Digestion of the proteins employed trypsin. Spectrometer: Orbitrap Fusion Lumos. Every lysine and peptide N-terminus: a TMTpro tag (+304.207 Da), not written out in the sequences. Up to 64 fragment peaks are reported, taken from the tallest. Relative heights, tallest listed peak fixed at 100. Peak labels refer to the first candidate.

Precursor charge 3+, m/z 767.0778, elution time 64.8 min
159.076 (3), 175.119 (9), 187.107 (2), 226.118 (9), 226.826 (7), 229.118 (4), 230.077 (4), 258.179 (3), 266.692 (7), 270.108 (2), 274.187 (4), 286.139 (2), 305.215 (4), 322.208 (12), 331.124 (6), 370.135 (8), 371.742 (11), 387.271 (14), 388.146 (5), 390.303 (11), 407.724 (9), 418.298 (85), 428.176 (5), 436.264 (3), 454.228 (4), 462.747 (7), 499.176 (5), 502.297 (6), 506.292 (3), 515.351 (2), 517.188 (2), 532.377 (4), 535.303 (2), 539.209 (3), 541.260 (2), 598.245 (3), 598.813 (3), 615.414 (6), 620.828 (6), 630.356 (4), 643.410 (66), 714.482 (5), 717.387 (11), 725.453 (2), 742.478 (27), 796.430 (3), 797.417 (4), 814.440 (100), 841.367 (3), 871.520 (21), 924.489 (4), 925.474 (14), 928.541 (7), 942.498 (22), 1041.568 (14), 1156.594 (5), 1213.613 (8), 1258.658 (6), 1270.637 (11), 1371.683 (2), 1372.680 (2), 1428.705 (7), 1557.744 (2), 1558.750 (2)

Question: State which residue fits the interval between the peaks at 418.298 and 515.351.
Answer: Delta = 97.053; match: proline (P) (residue mass 97.053).

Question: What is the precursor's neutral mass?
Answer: The m/z less the proton mass (1.00728), all multiplied by 3, is 2298.212 Da.

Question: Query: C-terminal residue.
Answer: Arginine (R).

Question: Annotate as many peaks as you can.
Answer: 814.44 y7 | 418.30 b1 | 643.41 b3 | 742.48 b4 | 942.50 y8 | 871.52 b5 | 387.27 y3 | 925.47 y8-NH3 | 1041.57 y9 | 717.39 y6 | 1270.64 y12 | 390.30 a1 | 175.12 y1 | 226.12 int. PQ | 407.72 y7++ | 1213.61 y11 | 462.75 y8-H2O++ | 1428.71 y14 | 928.54 b6 | 502.30 y4 | 331.12 int. SQD | 1258.66 b10 | 615.41 a3 | 428.18 int. PSQD | 714.48 a4 | 1156.59 y10 | 924.49 y8-H2O | 454.23 int. PQVE | 230.08 int. GGD | 797.42 y7-NH3 | 305.22 intact tag | 274.19 y2 | 630.36 y5 | 229.12 int. VE | 796.43 y7-H2O | 159.08 int. GT | 1558.75 y15 isotope | 725.45 b4-NH3 | 1372.68 y13 isotope | 1557.74 y15 | 515.35 b2 | 286.14 int. VEG | 1371.68 y13 | 541.26 int. PSQDL

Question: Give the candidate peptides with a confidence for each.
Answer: LPQVEGTGGDVQPSQDLVR
Confidence in the match: 0.99

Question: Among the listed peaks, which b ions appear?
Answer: b1, b2, b3, b4, b5, b6 and b10.

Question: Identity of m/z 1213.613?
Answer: mz=1213.613; ion=y11; description=the last 11 residues (GDVQPSQDLVR), charge 1+

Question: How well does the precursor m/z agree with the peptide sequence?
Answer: Referenced to the computed m/z of 767.0786, the error is -1.1 ppm.